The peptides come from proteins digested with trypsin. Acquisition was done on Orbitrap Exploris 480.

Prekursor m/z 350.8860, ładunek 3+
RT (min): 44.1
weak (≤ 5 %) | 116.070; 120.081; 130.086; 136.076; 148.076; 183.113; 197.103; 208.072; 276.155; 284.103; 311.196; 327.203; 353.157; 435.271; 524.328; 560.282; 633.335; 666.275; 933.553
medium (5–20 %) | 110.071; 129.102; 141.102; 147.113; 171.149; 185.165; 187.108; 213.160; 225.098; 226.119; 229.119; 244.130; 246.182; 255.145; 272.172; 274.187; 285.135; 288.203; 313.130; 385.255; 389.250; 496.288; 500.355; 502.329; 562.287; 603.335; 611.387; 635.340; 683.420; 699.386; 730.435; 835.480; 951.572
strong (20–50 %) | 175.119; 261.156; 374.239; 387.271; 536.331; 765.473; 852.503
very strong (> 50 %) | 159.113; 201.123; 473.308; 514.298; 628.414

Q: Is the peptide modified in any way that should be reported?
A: Nope.

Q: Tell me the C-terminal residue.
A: R, that is, arginine.

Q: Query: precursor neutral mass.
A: Taking the proton mass 1.00728 off the m/z and then multiplying by 3 gives 1049.636 Da.

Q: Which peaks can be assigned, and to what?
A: imm(H) (110.071); a2 (171.149); y1 (175.119); y2 (274.187); internal SHQ (353.157); y3 (387.271); y4 (500.355); y5-NH3 (611.387); y5 (628.414); y6 (765.473); y7-NH3 (835.480); y7 (852.503); y8 (951.572)

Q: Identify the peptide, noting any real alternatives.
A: VVSHQLLVR
Conf.: 99%

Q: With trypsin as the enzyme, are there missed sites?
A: There are none.

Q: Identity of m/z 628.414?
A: The peak at m/z 628.414 is assigned to y5, which represents the last 5 residues (QLLVR), charge 1+.